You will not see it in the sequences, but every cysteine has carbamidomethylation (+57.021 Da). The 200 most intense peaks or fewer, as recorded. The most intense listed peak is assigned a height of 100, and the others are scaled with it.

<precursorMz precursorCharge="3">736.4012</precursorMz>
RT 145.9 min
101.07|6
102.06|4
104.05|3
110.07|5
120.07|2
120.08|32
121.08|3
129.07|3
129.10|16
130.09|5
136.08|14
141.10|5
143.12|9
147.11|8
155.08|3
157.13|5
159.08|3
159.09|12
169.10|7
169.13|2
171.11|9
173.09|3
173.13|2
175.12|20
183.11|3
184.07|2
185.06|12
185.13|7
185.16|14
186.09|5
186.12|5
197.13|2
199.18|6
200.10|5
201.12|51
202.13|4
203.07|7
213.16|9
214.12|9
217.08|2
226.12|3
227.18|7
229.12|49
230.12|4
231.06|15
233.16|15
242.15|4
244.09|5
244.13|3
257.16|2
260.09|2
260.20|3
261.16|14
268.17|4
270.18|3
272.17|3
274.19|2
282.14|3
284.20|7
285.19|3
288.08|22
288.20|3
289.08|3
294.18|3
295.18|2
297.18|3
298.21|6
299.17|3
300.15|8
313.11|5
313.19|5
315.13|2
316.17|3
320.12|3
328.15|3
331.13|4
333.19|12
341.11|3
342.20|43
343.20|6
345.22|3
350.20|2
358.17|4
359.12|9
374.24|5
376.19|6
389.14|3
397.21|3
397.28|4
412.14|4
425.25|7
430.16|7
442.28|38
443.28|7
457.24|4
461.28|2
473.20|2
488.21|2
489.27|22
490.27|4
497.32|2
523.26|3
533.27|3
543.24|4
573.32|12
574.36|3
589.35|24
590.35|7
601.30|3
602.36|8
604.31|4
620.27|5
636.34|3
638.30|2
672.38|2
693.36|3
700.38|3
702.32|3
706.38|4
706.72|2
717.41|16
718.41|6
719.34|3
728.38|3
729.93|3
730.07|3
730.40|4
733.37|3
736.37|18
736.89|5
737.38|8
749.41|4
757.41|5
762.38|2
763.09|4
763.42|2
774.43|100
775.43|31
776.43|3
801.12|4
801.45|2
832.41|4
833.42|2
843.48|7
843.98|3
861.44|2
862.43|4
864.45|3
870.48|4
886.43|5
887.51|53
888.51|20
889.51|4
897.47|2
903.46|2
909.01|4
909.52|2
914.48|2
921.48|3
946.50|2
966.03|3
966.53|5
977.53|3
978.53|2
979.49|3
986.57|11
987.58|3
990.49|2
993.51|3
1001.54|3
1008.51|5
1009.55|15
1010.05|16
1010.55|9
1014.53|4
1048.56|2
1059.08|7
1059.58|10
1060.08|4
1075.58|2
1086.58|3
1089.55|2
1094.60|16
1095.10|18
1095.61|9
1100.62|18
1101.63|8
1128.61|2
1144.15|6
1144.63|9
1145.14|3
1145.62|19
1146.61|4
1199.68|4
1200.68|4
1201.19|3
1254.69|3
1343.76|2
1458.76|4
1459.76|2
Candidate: DILFLFDGSVNVLGQFPAVR, probability 99%
Modifications: none; Explained intensity: 56%; Cleavages seen: 18 of 19; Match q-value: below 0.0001; Protein match: Collagen alpha-3(VI) chain (Col6a3, E9PWQ3); Location: 836-855; Measured neutral mass: 2206.182 Da; Order taken from the database: D1-I2
Fragment matches:
Imm-Q: 101.07
Imm-F: 120.08
Imm-F iso1: 121.08
internal PA-CO: 141.10
internal LG-CO: 143.12
internal PA: 169.10
internal LG: 171.11
y1: 175.12
internal VL-CO: 185.16
internal GQ: 186.09
internal VN-CO: 186.12
internal IL-CO: 199.18
a2: 201.12
a2 iso1: 202.13
internal VL: 213.16
internal VN: 214.12
internal GSV-H2O: 226.12
internal IL: 227.18
b2: 229.12
b2 iso1: 230.12
internal LF-CO: 233.16
internal GSV: 244.13
y2-NH3: 257.16
internal DGS: 260.09
internal LF: 261.16
internal PAV: 268.17
internal VLG: 270.18
y2: 274.19
y5²⁺: 295.18
internal LGQ: 299.17
internal VNV: 313.19
internal FPA: 316.17
internal FDG: 320.12
b3: 342.20
b3 iso1: 343.20
y3: 345.22
internal ILF: 374.24
internal LFD: 376.19
y4-NH3: 425.25
y4: 442.28
y4 iso1: 443.28
a4: 461.28
b4: 489.27
b4 iso1: 490.27
internal FLFD: 523.26
a5: 574.36
y5: 589.35
y5 iso1: 590.35
b5: 602.36
y13²⁺: 672.38
y6-NH3: 700.38
y6: 717.41
y6 iso1: 718.41
y7: 774.43
y7 iso1: 775.43
y7 iso2: 776.43
b7: 864.45
y8-NH3: 870.48
y8: 887.51
y8 iso1: 888.51
y8 iso2: 889.51
b8-H2O: 903.46
b8: 921.48
y9: 986.57
y9 iso1: 987.58
b9-H2O: 990.49
b9: 1008.51
b10-H2O: 1089.55
y10: 1100.62
y10 iso1: 1101.63
y11: 1199.68
y11 iso1: 1200.68
y14: 1458.76
y14 iso1: 1459.76

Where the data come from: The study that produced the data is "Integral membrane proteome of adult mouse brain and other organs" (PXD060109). The sample material stems from Mus musculus. Sample conditions: genotype: wild type; material: skeletal muscle; extract: integral membrane fraction (carbonate-extracted); time: adult. Protease: trypsin.